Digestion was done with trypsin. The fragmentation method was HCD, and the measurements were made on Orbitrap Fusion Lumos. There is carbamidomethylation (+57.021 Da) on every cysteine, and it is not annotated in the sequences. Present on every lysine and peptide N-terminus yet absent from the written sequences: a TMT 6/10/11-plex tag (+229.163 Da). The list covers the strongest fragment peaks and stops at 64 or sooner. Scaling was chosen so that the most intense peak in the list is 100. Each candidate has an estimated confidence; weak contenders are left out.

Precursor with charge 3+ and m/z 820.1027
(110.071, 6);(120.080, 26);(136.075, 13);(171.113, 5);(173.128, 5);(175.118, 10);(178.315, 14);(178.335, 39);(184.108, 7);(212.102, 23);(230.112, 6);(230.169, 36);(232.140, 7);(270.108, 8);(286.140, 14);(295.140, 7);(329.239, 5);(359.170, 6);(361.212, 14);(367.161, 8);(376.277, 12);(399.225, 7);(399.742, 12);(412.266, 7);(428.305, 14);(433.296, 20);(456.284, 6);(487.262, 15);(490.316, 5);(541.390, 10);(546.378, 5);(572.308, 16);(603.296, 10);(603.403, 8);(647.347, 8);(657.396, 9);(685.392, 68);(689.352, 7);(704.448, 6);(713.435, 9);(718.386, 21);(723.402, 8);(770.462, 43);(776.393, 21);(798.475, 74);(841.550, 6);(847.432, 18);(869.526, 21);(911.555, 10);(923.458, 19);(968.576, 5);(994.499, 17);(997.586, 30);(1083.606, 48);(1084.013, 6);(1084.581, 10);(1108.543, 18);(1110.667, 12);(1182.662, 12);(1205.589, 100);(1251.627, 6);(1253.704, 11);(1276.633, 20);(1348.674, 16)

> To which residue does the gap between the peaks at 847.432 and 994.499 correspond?
The spacing of 147.067 matches phenylalanine (F), whose residue mass is 147.068.

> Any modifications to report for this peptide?
No, none to report.

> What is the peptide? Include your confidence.
MPGGLLLGDVAPNFEANTTVGR (99%)

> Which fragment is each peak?
- Imm-F, 120.080
- int. GL, 171.113
- y1, 175.118
- int. PN-CO, 184.108
- int. PN, 212.102
- tag ion, 230.169
- y2, 232.140
- int. LGD, 286.140
- int. PNF, 359.170
- b1, 361.212
- int. LLGD, 399.225
- b4, 572.308
- y11^2, 603.296
- y6, 647.347
- a5, 657.396
- b5, 685.392
- y7, 718.386
- b6, 798.475
- y8, 847.432
- b7, 911.555
- b8, 968.576
- y9, 994.499
- b9, 1083.606
- y10, 1108.543
- b10, 1182.662
- y11, 1205.589
- b11, 1253.704
- y12, 1276.633

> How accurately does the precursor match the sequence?
Calc. m/z 820.1036, error -1.1 ppm.

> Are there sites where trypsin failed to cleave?
The peptide contains none.

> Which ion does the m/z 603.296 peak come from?
m/z 603.296, ion y11^2, the last 11 residues (PNFEANTTVGR), charge 2+.